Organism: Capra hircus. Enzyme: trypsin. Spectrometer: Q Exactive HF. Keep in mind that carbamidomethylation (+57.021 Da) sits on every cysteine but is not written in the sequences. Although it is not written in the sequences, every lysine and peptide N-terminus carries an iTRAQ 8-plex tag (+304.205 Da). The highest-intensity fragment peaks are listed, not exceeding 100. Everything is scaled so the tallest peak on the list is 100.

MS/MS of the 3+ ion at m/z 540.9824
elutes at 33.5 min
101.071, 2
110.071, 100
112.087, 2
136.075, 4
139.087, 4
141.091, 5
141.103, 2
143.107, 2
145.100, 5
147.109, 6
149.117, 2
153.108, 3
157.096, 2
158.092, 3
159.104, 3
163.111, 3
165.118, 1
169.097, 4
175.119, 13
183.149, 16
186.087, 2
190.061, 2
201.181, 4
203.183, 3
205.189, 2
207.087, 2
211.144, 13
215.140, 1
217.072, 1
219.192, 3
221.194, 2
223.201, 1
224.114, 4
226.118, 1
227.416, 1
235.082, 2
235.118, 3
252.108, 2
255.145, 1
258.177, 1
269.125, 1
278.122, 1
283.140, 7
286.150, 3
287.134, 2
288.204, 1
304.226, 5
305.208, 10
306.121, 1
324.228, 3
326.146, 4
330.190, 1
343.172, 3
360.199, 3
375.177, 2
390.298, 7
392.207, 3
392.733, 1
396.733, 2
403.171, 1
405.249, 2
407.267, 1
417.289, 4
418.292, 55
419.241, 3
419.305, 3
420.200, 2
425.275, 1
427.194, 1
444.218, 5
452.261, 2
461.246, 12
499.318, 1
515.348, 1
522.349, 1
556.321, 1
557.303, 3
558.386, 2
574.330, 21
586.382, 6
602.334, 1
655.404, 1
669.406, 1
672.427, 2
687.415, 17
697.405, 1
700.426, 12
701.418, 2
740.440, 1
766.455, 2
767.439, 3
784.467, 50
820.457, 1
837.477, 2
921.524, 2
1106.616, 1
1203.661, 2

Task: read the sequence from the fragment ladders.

At charge 3+, a precursor m/z of 540.9824 gives a neutral mass of 1619.925 Da.

y series, C-terminal residue first, counted from water plus a proton (19.018):
y1 175.119: +156.101 = R
y3 360.199: +185.080 = maybe A + N, or G + Q; order not shown
y4 461.246: +101.047 = T
y5 574.330: +113.084 = L/I
y6 687.415: +113.085 = L/I
y7 784.467: +97.052 = P
y8 921.524: +137.057 = H
y10 1106.616: +185.092 = maybe A + N, or G + Q; order not shown
y11 1203.661: +97.045 = P
From the final y ion to the full peptide (MH+): 417.27 = L/I with the terminal +304.21

With a proton (1.007) as the starting point, the b ladder from the N-terminus reads:
b1 418.292: +417.285 = L/I with the terminal +304.21
b2 515.348: +97.056 = P
b3 586.382: +71.034 = A
b4 700.426: +114.044 = N
b5 837.477: +137.051 = H

Sequence with mass gaps: LPANHPLLT<gap 185.080>R. L is written for L/I.

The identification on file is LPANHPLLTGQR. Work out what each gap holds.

GQ weighs 185.080, for the gap of 185.080.
Total: 1619.941 Da calculated, 1619.925 Da from the precursor.

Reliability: 0.99
Peak labels: 101.071 (imm Q) | 110.071 (imm H) | 112.087 (imm R-NH3) | 141.103 (PA-CO internal) | 158.092 (y1-NH3) | 169.097 (PA internal) | 175.119 (y1) | 183.149 (PL-CO internal) | 186.087 (AN internal) | 211.144 (PL internal) | 215.140 (LT internal) | 224.114 (NH-CO internal) | 235.118 (HP internal) | 252.108 (NH internal) | 269.125 (TGQ-H2O internal) | 283.140 (PAN internal) | 286.150 (y2-NH3) | 287.134 (TGQ internal) | 324.228 (PLL internal) | 343.172 (y3-NH3) | 360.199 (y3) | 390.298 (a1) | 392.733 (y7++) | 418.292 (b1) | 419.241 (b5++) | 420.200 (PANH internal) | 425.275 (PLLT internal) | 444.218 (y4-NH3) | 452.261 (y8-H2O++) | 461.246 (y4) | 515.348 (b2) | 556.321 (y5-H2O) | 557.303 (y5-NH3) | 558.386 (a3) | 574.330 (y5) | 586.382 (b3) | 602.334 (y11++) | 669.406 (y6-H2O) | 687.415 (y6) | 700.426 (b4) | 766.455 (y7-H2O) | 767.439 (y7-NH3) | 784.467 (y7) | 820.457 (b5-NH3) | 837.477 (b5) | 921.524 (y8) | 1106.616 (y10) | 1203.661 (y11)